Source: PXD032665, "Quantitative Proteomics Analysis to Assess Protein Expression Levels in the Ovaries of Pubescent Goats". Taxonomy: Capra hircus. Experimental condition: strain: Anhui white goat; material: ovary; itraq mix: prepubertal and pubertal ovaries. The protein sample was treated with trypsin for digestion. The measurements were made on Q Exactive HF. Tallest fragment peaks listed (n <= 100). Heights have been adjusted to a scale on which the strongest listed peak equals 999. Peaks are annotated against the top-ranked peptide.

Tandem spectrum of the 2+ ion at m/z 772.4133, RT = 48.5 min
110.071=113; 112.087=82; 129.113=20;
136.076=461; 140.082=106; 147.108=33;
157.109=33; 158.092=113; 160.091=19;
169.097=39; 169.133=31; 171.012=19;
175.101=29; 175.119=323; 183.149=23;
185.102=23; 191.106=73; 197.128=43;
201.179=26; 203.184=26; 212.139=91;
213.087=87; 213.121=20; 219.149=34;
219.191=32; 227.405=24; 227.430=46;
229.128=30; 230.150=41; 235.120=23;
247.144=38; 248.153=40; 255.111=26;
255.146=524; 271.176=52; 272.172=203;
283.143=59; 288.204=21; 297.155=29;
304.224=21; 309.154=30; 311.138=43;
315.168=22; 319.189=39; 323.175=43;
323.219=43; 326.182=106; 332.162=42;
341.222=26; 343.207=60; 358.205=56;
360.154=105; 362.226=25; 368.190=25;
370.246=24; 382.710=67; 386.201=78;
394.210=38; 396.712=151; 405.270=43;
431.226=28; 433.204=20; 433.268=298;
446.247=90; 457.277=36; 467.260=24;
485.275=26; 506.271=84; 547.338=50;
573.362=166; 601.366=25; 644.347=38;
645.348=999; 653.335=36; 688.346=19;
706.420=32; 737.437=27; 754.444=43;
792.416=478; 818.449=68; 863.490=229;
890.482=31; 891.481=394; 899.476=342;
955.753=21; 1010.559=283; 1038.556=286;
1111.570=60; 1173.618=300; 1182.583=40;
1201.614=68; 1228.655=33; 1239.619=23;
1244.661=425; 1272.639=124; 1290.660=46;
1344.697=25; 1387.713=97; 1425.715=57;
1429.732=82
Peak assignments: -
First choice: no confident match